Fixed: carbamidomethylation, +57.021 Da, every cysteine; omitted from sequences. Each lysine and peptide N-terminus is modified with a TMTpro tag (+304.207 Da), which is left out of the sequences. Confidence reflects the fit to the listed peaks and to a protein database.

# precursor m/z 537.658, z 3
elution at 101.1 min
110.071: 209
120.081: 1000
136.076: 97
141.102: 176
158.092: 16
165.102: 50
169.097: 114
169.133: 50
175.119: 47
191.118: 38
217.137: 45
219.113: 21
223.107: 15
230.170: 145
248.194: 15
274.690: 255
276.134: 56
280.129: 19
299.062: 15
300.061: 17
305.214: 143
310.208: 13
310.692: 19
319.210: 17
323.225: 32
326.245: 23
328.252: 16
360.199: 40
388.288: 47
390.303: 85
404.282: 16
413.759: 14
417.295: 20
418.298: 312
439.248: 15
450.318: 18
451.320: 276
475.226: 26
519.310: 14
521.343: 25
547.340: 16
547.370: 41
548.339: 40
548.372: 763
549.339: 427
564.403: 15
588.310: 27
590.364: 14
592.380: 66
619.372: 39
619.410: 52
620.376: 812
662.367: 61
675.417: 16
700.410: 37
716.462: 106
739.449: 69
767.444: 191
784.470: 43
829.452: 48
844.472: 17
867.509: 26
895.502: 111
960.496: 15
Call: LMAFQPAPK (prob. 0.99)
Molecular formula: C63[13C]14H125N13[15N]4O17S; Calculated monoisotopic mass: 1609.9511 Da; Matched intensity: 78%; Bond coverage: 8 of 8; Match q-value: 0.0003; Protein: Pyrroline-5-carboxylate reductase 2 (PYCR2, Q96C36); Organism: Homo sapiens; Precursor neutral mass: 1609.952 Da
Fragment annotation: Imm-F at 120.08, internal PA-CO at 141.10, internal PA at 169.10, internal AF-CO at 191.12, internal AF at 219.11, y2++ at 274.69, internal FQ at 276.13, whole tag at 305.21, y3++ at 310.21, a1+ at 390.30, b1+ at 418.30, y1+ at 451.32, a2+ at 521.34, y2+ at 548.37, b2+ at 549.34, a3+ at 592.38, y3+ at 619.41, b3+ at 620.38, y4+ at 716.46, a4+ at 739.45, b4+ at 767.44, a5+ at 867.51, b5+ at 895.50
Looks chimeric with: LEDLSYLDGQR, charge 3, m/z 538.29; its peaks: y1+ at 175.12, y3+ at 360.20, y4+ at 475.23, b2+ at 547.34, y5+ at 588.31, b3+ at 662.37

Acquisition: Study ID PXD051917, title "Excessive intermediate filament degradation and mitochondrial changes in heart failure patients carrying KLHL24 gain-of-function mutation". Source organism: Homo sapiens. Digest: trypsin. The peptide ions were fragmented by HCD; the mass spectrometer was Orbitrap Exploris 480.